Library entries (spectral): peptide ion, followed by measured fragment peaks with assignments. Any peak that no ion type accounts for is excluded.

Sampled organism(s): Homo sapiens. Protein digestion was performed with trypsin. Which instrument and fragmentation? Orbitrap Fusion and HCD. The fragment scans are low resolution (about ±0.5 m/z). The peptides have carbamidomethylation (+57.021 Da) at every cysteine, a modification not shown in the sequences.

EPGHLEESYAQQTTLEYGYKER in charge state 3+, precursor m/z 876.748
136.11 = 78.8 Y immonium
175.14 = 33.8 y(1)
403.27 = 31.8 b(4)-18
432.33 = 19.5 y(3)
516.33 = 23.7 b(5)-18
534.34 = 18.3 b(5)
645.38 = 29.1 b(6)-18
652.43 = 59.3 y(5)
653.41 = 20.2 y(5)+i
663.49 = 16.2 b(6)
685.65 = 22.2 b(12)^2 or y(11)-18^2
774.42 = 40.8 b(7)-18
775.41 = 19.8 b(7)-18+i
815.49 = 88.7 y(6)
816.48 = 44.0 y(6)+i
861.47 = 43.1 b(8)-18
862.46 = 22.1 b(8)-18+i
879.47 = 19.1 b(8)
944.54 = 100.0 y(7)
945.54 = 52.7 y(7)+i
1024.54 = 40.8 b(9)-18
1025.53 = 22.5 b(9)-18+i
1042.50 = 24.2 b(9)
1043.48 = 15.7 b(9)+i
1057.62 = 67.3 y(8)
1058.63 = 46.8 y(8)+i
1095.60 = 45.1 b(10)-18 or y(18)-18^2
1113.60 = 32.9 b(10)
1114.62 = 26.0 b(10)+i
1158.68 = 76.6 y(9)
1159.68 = 58.3 y(9)+i
1223.61 = 25.8 b(11)-18
1241.70 = 24.5 b(11) or y(10)-18
1259.68 = 73.9 y(10)
1260.65 = 51.4 y(10)+i
1370.70 = 26.0 y(11)-17
1371.74 = 15.7 y(11)-17+i
1387.74 = 33.2 y(11)
1388.76 = 27.2 y(11)+i
Probability: 0.99

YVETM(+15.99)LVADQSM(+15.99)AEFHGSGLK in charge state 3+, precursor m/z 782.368
129.10 = 17.3 y(1)-18
136.06 = 100.0 Y immonium
147.09 = 11.5 y(1)
235.17 = 92.3 a(2)
263.16 = 30.2 b(2)
317.25 = 9.7 y(3)
461.29 = 30.8 y(5)
590.26 = 8.8 y(11)^2
598.39 = 24.1 y(6)
599.32 = 11.2 y(6)+i
640.44 = 12.3 b(5)
654.59 = 10.1 y(12)^2
745.41 = 18.3 y(7)
746.46 = 11.5 y(7)+i
747.43 = 23.1 y(14)^2
788.03 = 14.6 y(15)-18^2
844.42 = 8.4 y(16)-18^2
874.35 = 15.8 b(15)^2 or y(8)
945.60 = 23.7 y(9)
946.59 = 8.3 y(9)+i
1179.65 = 12.8 y(11)
1493.74 = 17.0 y(14)
1494.63 = 10.7 y(14)+i
Probability: 0.99

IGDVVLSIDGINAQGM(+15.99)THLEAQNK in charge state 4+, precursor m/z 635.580
129.12 = 64.1 y(1)-18
143.11 = 42.1 a(2)
171.11 = 42.9 b(2)
261.18 = 56.3 y(2)
286.11 = 77.0 b(3)
371.20 = 100.0 y(3)-18
372.25 = 28.6 y(3)-18+i
385.22 = 57.7 b(4)
389.20 = 30.7 y(3)
460.33 = 35.2 y(4)
484.32 = 67.8 b(5)
589.20 = 44.2 y(5)
597.34 = 34.4 b(6)
672.53 = 64.4 y(12)^2
729.56 = 63.7 y(13)^2
814.57 = 37.9 y(15)^2
940.50 = 33.0 y(8)
1144.69 = 31.6 y(10)
Probability: 0.99

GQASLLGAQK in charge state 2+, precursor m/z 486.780
129.13 = 56.7 y(1)-18
147.09 = 36.3 y(1)
158.06 = 73.7 a(2)
186.13 = 48.3 b(2)
257.15 = 34.1 b(3)
275.27 = 30.1 y(2)
394.35 = 17.1 y(8)^2
458.37 = 100.0 y(9)^2
570.46 = 11.2 b(6)
716.55 = 47.7 y(7)
717.62 = 25.7 y(7)+i
787.53 = 60.0 y(8)
788.55 = 30.6 y(8)+i
Probability: 0.98